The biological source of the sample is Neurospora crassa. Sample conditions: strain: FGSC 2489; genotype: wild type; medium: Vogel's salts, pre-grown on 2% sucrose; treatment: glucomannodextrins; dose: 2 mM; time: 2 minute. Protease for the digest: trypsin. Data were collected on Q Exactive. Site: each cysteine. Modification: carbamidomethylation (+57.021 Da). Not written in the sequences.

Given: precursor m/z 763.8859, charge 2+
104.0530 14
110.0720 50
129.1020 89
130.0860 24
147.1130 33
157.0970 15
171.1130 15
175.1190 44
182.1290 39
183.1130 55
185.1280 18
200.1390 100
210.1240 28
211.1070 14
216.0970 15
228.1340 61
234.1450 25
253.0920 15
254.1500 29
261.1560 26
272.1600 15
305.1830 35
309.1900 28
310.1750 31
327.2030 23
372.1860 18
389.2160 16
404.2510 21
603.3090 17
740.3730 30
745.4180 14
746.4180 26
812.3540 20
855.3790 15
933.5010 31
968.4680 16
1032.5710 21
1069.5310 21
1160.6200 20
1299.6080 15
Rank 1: QVVMTLDHDVQNK
P(correct): 99%
Not ruled out: none found
PTMs: none
Molecular formula: C64H107N19O22S
Calculated mass: 1525.7559 Da
Precursor error: +0.9 ppm
Share of listed intensity explained: 57%
Bonds covered: 9 of 12
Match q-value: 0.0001
Source protein: Homoaconitase, mitochondrial (lys-4, Q870W1)
Protein positions: 134-146
Residues whose order the peaks leave open: Q1-V2, L6-D7, D9-V10
Fragment matches: {"147.1130": "y1", "261.1560": "y2", "389.2160": "y3", "603.3090": "y5", "740.3730": "y6", "968.4680": "y8", "1069.5310": "y9", "228.1340": "b2", "327.2030": "b3", "129.1020": "y1-18", "130.0860": "y1-17", "372.1860": "y3-17", "210.1240": "b2-18", "211.1070": "b2-17", "309.1900": "b3-18", "310.1750": "b3-17", "200.1390": "a2", "253.0920": "int. DH", "104.0530": "immonium M", "110.0720": "immonium H"}